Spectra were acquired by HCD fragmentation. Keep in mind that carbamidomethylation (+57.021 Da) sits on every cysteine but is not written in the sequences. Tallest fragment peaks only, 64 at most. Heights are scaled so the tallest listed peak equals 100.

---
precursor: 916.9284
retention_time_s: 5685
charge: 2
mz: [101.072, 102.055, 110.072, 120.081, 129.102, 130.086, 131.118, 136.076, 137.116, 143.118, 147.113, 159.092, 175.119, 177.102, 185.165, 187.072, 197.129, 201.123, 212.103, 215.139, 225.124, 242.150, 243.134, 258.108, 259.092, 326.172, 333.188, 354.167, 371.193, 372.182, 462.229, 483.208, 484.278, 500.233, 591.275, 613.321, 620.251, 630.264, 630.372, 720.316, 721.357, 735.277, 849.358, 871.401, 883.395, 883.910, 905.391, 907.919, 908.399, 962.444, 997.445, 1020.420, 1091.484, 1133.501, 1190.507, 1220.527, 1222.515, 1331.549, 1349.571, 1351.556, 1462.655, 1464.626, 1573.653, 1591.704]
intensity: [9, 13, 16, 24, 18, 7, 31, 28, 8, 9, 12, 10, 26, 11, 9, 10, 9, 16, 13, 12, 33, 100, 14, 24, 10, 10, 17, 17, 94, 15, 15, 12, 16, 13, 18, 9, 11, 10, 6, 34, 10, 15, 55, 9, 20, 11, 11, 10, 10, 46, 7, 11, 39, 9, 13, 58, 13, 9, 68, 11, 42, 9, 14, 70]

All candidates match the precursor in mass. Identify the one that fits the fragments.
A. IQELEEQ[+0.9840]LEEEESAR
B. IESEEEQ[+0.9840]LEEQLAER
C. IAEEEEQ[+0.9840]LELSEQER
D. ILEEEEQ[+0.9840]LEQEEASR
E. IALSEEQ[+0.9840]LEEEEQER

A - IQELEEQ[+0.9840]LEEEESAR. How many b and y ions match? 17 for A, 2 for B, 1 for C, 4 for D and 2 for E.

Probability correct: 0.99
Assigned peaks: imm(Q) = 101.072, imm(E) = 102.055, y1 = 175.119, int EL-CO = 215.139, b2-NH3 = 225.124, b2 = 242.150, int EL = 243.134, int QE = 258.108, int EE = 259.092, y3 = 333.188, b3-NH3 = 354.167, b3 = 371.193, y4 = 462.229, b4 = 484.278, int QELE = 500.233, y5 = 591.275, b5 = 613.321, y6 = 720.316, y7 = 849.358, b7 = 871.401, precursor-H2O(2+) = 907.919, y8 = 962.444, y9 = 1091.484, y10 = 1220.527, y11-H2O = 1331.549, y11 = 1349.571, y12 = 1462.655, y13 = 1591.704